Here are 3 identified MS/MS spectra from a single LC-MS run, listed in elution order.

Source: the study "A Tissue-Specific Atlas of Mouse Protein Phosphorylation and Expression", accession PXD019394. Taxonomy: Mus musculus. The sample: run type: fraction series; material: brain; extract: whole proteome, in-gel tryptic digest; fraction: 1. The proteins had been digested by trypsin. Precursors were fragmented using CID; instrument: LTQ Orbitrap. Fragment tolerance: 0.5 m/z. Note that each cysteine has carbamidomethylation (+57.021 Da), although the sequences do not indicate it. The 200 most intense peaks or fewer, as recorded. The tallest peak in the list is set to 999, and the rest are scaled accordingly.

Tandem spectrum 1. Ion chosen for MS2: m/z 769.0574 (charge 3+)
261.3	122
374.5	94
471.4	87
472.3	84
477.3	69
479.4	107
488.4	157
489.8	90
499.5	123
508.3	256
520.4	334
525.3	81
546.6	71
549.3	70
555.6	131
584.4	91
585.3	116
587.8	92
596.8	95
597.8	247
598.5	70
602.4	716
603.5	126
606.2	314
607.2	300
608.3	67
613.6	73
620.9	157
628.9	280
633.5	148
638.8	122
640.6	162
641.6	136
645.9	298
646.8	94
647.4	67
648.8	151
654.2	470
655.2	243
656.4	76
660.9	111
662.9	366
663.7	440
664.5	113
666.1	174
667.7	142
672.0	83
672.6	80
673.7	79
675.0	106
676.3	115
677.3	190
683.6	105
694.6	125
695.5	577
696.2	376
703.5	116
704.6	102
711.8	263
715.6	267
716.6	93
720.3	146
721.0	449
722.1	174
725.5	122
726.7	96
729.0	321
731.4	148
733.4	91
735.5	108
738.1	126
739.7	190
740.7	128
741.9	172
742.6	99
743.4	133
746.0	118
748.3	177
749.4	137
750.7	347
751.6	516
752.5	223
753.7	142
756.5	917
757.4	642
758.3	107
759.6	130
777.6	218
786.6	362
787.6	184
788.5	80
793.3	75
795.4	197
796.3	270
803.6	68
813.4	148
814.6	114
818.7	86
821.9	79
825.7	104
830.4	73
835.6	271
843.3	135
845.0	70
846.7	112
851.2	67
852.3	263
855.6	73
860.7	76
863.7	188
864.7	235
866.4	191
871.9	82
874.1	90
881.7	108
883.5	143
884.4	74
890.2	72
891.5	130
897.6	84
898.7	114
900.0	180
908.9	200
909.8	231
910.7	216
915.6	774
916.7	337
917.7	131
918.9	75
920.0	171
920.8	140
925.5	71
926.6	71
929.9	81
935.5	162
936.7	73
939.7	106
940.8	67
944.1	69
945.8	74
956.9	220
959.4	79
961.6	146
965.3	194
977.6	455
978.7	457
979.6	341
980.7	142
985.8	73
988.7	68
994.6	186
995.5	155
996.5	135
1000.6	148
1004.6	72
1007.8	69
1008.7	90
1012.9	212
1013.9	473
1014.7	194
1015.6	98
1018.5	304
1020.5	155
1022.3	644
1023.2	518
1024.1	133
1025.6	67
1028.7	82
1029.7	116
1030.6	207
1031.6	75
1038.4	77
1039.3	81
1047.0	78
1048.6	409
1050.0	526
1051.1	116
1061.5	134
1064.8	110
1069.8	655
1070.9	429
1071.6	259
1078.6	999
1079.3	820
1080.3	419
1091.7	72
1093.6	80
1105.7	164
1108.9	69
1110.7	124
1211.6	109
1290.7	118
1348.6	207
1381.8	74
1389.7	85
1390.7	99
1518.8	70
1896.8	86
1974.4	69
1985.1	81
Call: TCSVESLSAINQVEALNNLNK isolated at M+1
Confidence: 99%
Other possibilities: none close
PTMs: only the fixed ones
Chemical formula: C95H162N28O36S
Backbone bonds with an ion: 14 of 20
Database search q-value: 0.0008
Protein's organism: Mus musculus
Observed mass: 2304.150 Da (M+1 peak)
Residues the ladder does not order: T1-C2, V4-E5, S6-S8, N11-Q12, N20-K21
Annotation:
  261.3 y2
  374.5 y3
  488.4 y4
  602.4 y5
  715.6 y6
  786.6 y7
  915.6 y8
  628.9 y11²⁺
  721.0 y13²⁺
  864.7 y16²⁺
  978.7 y18²⁺
  1022.3 y19²⁺
  935.5 b9
  1048.6 b10
  1290.7 b12
  645.9 b12²⁺
  1389.7 b13
  695.5 b13²⁺
  1518.8 b14
  795.4 b15²⁺
  852.3 b16²⁺
  471.4 y4-NH3
  584.4 y5-H2O
  855.6 y16-H2O²⁺
  549.3 a5
  603.5 y5 iso1
  716.6 y6 iso1
  787.6 y7 iso1
  916.7 y8 iso1
  936.7 b9 iso1

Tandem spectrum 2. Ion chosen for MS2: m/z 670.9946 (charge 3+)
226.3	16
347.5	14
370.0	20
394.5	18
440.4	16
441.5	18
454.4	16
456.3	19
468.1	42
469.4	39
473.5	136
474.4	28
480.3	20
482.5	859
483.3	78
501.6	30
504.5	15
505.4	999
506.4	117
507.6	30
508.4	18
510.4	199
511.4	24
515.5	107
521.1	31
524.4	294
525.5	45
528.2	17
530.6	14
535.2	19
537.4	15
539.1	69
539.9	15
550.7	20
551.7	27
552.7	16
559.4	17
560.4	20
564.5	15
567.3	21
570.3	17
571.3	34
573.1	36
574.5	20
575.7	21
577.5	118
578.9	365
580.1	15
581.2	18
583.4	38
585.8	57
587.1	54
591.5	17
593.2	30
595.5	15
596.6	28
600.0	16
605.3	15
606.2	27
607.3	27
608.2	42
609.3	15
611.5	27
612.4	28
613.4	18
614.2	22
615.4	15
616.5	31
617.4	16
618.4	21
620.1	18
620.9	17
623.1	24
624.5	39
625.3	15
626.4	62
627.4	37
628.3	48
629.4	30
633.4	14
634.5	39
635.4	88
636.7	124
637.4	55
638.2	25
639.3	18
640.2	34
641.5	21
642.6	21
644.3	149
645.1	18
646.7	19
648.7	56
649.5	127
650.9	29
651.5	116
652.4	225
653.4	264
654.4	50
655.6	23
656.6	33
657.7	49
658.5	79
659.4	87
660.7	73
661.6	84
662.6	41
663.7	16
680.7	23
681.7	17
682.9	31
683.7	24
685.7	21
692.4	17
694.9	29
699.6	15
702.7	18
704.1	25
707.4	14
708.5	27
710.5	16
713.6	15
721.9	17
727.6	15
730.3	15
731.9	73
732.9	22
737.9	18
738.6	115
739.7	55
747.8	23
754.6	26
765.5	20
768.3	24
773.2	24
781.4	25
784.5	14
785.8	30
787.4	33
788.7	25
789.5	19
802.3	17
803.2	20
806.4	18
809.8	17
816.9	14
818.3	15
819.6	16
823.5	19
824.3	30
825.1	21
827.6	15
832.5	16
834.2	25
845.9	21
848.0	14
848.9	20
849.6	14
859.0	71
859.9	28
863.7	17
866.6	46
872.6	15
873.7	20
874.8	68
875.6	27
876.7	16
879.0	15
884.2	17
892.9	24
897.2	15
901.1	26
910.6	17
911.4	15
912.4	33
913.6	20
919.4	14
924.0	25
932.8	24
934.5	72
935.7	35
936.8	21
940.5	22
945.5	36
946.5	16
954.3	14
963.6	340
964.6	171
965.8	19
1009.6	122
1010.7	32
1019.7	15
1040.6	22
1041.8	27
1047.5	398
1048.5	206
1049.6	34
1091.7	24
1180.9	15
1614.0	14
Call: SSAMHLCFLPQSPLM(+15.99)FK isolated at M+1
Confidence: 99%
Other possibilities: none close
PTMs: oxidation on M15
Chemical formula: C90H140N22O24S3
Backbone bonds with an ion: 6 of 16
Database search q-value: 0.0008
Protein's organism: Mus musculus
Observed mass: 2009.962 Da (M+1 peak)
Residues the ladder does not order: S1-C7, P13-K17
Annotation:
  651.5 y5
  738.6 y6
  866.6 y7
  963.6 y8
  482.5 y8²⁺
  539.1 y9²⁺
  787.4 b7
  934.5 b8
  1047.5 b9
  524.4 b9²⁺
  636.7 b11²⁺
  473.5 y8-H2O²⁺
  515.5 b9-H2O²⁺
  739.7 y6 iso1
  935.7 b8 iso1
  964.6 y8 iso1
  1048.5 b9 iso1

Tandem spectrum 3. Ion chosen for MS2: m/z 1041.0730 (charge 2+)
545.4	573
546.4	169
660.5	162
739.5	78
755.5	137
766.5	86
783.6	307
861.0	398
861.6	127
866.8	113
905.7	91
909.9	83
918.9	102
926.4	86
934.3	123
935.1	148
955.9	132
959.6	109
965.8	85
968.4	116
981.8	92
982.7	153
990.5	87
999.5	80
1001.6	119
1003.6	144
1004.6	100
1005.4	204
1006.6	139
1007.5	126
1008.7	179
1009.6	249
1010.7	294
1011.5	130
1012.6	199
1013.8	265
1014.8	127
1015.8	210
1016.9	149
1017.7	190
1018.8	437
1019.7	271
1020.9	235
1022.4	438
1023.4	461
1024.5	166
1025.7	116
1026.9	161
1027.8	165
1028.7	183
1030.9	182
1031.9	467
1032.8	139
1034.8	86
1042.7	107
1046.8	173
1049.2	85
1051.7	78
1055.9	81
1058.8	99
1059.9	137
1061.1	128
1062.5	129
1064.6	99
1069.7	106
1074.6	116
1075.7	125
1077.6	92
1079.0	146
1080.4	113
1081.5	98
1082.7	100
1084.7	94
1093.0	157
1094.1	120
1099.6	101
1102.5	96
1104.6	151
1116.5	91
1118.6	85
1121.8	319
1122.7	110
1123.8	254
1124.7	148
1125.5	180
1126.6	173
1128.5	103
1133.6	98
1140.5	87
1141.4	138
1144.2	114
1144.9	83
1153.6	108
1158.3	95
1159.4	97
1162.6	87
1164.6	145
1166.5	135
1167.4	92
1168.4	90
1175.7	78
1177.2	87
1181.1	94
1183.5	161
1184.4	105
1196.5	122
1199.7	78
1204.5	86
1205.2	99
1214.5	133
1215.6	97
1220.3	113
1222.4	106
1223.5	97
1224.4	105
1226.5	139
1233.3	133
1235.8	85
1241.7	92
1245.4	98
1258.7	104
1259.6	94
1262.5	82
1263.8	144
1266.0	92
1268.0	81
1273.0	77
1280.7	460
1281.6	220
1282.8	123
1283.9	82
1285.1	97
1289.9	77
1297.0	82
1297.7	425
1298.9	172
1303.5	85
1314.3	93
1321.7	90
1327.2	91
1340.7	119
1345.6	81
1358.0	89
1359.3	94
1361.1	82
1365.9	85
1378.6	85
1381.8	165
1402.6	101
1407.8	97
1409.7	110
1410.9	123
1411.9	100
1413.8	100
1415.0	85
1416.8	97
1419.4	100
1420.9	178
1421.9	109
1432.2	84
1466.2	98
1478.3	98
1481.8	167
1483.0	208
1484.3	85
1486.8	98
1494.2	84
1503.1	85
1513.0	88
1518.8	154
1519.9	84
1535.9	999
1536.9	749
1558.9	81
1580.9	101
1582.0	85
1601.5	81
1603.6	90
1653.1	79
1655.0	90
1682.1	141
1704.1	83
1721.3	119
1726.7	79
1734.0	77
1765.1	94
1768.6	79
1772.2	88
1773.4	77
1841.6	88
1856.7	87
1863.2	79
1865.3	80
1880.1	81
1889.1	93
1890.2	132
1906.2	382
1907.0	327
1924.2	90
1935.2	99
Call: RLETVALPLQGLEDLAADR isolated at M+1
Confidence: 99%
Other possibilities: none close
PTMs: none
Chemical formula: C90H154N26O30
Backbone bonds with an ion: 8 of 18
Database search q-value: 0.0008
Protein's organism: Mus musculus
Observed mass: 2080.131 Da (M+1 peak)
Residues the ladder does not order: R1-T4, P8-Q10, G11-E13, L15-D18
Annotation:
  545.4 y5
  959.6 y9
  1297.7 y12
  1410.9 y13
  1481.8 y14
  1580.9 y15
  783.6 b7
  1121.8 b10
  1420.9 b13
  1535.9 b14
  1906.2 b18
  1280.7 y12-NH3
  766.5 b7-NH3
  1518.8 b14-NH3
  1031.9 precursor-H2O²⁺
  546.4 y5 iso1
  1122.7 b10 iso1
  1281.6 y12-NH3 iso1
  1298.9 y12 iso1
  1411.9 y13 iso1
  1421.9 b13 iso1
  1519.9 b14-NH3 iso1
  1536.9 b14 iso1
  1582.0 y15 iso1
  1907.0 b18 iso1